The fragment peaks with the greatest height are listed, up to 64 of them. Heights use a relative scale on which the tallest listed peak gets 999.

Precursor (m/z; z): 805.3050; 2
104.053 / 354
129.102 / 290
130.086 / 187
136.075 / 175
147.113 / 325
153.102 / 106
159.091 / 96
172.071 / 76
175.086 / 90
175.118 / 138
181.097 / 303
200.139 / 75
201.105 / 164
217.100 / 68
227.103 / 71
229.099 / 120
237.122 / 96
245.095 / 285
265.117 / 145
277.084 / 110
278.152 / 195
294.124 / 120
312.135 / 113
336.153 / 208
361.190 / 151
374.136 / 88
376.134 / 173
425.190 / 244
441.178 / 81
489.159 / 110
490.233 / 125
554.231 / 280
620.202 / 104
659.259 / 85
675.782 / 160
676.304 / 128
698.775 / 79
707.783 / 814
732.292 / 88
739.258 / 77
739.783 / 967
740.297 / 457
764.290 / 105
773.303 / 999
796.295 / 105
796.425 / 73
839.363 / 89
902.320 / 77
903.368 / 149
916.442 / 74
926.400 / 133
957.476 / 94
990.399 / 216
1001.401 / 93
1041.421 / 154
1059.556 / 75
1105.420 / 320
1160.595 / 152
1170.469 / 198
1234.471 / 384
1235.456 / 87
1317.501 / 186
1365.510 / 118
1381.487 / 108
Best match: MPM(ox)EDSYWEM(ox)MK - 85% or M(ox)PMEDSYWEM(ox)MK - 10%
The peaks do not settle the modification site.
Elemental formula: C68H100N14O23S4
Matched intensity: 75%
Bonds covered: 11 of 11
Neutral mass: 1608.595 Da
Assignments, assuming the first:
104.053	Imm-M
129.102	y1-H2O+
130.086	y1-NH3+
136.075	Imm-Y
147.113	y1+
159.091	Imm-W
201.105	a2+
217.100	internal-PM(ox)-CO
229.099	b2+
245.095	internal-PM(ox)
277.084	internal-M(ox)E
278.152	y2+
312.135	b3-CH4SO+
361.190	y3-CH4SO+
374.136	internal-PM(ox)E
376.134	b3+
425.190	y3+
441.178	b4-CH4SO+
489.159	internal-PM(ox)ED
490.233	y4-CH4SO+
554.231	y4+
620.202	b5+
676.304	y5-CH4SO+
707.783	y11-CH4SO++
739.258	internal-PM(ox)EDSY
739.783	y11++
740.297	y5+
773.303	parent-CH4SO++
796.295	parent-H2O++
903.368	y6+
926.400	y7-CH4SO+
990.399	y7+
1105.420	y8+
1170.469	y9-CH4SO+
1234.471	y9+
1317.501	y10-CH4SO+
1381.487	y10+

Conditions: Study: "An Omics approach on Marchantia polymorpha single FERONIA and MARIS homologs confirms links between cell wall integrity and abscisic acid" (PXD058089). Sample origin: Marchantia polymorpha. Sample conditions: run type: fraction series; material: thallus with rhizoids; pooled conditions: Tak-1, Tak-2, Mpfer-1, Mpmri-1; extract: strong cation exchange fractionation; fraction: SCX fraction 6. Enzyme: trypsin. Acquired on Q Exactive Plus with HCD.